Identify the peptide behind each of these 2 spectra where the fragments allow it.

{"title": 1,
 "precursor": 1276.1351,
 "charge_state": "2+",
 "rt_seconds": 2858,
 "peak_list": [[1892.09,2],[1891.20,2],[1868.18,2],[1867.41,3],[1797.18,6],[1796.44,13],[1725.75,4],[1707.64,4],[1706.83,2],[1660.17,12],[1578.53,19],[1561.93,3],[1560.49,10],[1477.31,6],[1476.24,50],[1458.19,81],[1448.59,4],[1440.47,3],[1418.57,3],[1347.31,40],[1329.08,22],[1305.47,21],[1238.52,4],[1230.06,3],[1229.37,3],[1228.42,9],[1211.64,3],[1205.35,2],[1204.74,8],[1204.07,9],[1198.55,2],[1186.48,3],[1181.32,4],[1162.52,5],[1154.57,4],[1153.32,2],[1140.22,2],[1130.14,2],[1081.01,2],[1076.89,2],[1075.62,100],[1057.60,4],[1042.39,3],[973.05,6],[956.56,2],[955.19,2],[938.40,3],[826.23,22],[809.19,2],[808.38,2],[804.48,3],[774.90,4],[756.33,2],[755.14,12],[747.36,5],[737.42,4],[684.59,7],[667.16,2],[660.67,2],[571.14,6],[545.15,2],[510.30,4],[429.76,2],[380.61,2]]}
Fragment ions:
  545.15 y5
  747.36 y7 +SD
  804.48 y8 +G
  1075.62 y11 +PSS
  1204.74 y12 +E
  1305.47 y13 +T
  1418.57 y14 +L
  1578.53 y15 +C[+57.0215]
  1725.75 y16 +F
  1796.44 y17 +A
  1162.52 y23 2+
  571.14 b6
  755.14 b8 +LA
  826.23 b9 +A
  1347.31 b13
  1476.24 b14 +E
  1186.48 y12-H2O
  1560.49 y15-H2O
  1707.64 y16-H2O
  667.16 b7-NH3
  737.42 b8-H2O
  1228.42 b12-H2O
  1448.59 a14
  756.33 b8 isotope
  1477.31 b14 isotope
Call: [+57.0215]-VASGQALAAFC[+57.0215]LTEPSSGSDVASIR
Estimated confidence: 0.85

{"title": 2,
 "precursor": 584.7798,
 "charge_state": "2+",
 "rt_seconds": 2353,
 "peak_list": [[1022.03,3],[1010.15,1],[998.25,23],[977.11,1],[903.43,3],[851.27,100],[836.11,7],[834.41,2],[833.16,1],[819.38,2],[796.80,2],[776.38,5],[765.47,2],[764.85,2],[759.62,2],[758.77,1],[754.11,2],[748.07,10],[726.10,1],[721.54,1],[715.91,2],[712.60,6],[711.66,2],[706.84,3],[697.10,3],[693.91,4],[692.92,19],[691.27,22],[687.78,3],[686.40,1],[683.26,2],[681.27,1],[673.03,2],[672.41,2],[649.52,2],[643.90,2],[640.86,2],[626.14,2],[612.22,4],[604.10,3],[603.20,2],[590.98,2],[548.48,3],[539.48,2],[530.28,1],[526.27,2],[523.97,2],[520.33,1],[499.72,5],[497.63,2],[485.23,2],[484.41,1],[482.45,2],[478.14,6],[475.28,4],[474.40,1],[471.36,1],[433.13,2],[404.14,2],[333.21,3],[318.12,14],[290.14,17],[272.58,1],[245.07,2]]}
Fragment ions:
  333.21 y2 +WK
  475.28 y4 +AA
  604.10 y5 +E
  691.27 y6 +S
  851.27 y7 +C[+57.0215]
  998.25 y8 +F
  499.72 y8 2+
  318.12 b2 +[+57.0215]-IF
  478.14 b3 +C[+57.0215]
  836.11 b7
  290.14 a2
Call: [+57.0215]-IFC[+57.0215]SEAAWK
Estimated confidence: 0.80

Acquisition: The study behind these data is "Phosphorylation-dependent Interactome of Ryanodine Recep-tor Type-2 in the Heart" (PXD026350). The sample derives from Mus musculus. The study maps proteins that bind the cardiac ryanodine receptor RyR2 in mouse ventricles and asks how phosphorylation at serine 2814 changes these interactions. Wild-type ventricular lysates were pulled down with anti-RyR2 antibody, IgG isotype control or beads only. Parallel anti-RyR2 pull-downs were done from wild-type, S2814A (non-phosphorylatable) and S2814D (phosphomimetic) knock-in mice. Sample conditions: material: heart ventricle lysate. The protease here was trypsin. Instrument used: LTQ Orbitrap Discovery. Fragmentation used: CID. The fragment scans are low resolution (about ±0.5 m/z).